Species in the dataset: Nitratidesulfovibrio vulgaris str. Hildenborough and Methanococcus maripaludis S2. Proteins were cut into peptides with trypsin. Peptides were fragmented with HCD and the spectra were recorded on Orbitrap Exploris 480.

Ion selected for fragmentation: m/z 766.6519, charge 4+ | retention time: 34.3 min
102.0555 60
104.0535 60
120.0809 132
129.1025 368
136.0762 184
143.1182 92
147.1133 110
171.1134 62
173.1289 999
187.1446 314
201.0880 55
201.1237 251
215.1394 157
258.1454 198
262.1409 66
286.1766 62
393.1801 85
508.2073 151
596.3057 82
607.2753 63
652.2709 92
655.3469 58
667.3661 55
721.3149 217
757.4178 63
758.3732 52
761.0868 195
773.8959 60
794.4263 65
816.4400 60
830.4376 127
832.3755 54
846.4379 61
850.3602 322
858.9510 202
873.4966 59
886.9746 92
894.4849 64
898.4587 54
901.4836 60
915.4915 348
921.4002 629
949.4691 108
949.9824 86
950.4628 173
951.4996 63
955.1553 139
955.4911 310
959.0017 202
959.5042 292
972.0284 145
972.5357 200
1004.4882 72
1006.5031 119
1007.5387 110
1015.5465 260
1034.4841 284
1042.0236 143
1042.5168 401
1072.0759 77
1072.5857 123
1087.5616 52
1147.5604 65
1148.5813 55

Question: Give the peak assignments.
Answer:
ion	m/z
y1	147.1133
y2	262.1409
y3	393.1801
y4	508.2073
y5	607.2753
y6	721.3149
y7	850.3602
y8	921.4002
y9	1034.4841
y10	1147.5604
y19++	1087.5616
y23+++	898.4587
y25+++	955.1553
b2	201.1237
b3	258.1454
b16++	894.4849
b17++	959.0017
b18++	1015.5465
b19++	1072.0759
y1-H2O	129.1025
a2	173.1289
IG-CO internal	143.1182
IG internal	171.1134
AE internal	201.0880
E immonium	102.0555
M immonium	104.0535
F immonium	120.0809
y25+++ isotope	955.4911
b17++ isotope	959.5042
b19++ isotope	1072.5857

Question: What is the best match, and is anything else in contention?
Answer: SIGLFDEKGNVKKEELEILAENVDMDK - 99%